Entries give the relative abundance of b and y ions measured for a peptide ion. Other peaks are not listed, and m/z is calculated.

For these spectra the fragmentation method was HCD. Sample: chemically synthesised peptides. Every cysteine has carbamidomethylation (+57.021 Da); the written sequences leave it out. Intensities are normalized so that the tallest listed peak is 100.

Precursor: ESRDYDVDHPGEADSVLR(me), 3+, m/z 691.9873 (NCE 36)
189.135 17 y1
302.219 3 y2
373.183 3 b3
401.287 1 y3
479.254 33 y9²⁺
488.210 4 b4
488.319 28 y4
547.783 4 y10²⁺
559.231 15 b9²⁺
603.346 13 y5
636.268 4 b11²⁺
651.273 1 b5
654.831 3 y12²⁺
674.383 21 y6
700.789 5 b12²⁺
766.300 36 b6
793.821 5 b14²⁺
803.426 15 y7
837.337 4 b15²⁺
860.447 56 y8
865.369 7 b7
957.500 81 y9
980.396 100 b8
1117.454 22 b9

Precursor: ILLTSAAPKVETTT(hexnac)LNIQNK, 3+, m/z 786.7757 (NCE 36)
147.113 6 y1
227.175 100 b2
261.156 42 y2
340.259 19 b3
389.214 27 y3
441.307 7 b4
502.298 14 y4
616.341 25 y5
670.413 5 b7
729.425 7 y6
1033.552 5 y7
1123.672 5 b11

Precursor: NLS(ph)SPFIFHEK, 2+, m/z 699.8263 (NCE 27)
147.113 6 y1
228.134 56 b2
276.155 15 y2
395.133 15 b3
413.214 30 y3
459.248 27 y7²⁺
482.165 2 b4
502.764 14 y8²⁺
560.283 56 y4
586.263 9 y9²⁺
673.367 19 y5
726.286 2 b6
820.435 17 y6
917.488 100 y7
1004.520 87 y8
1123.497 3 b9
1171.518 46 y9
1252.540 1 b10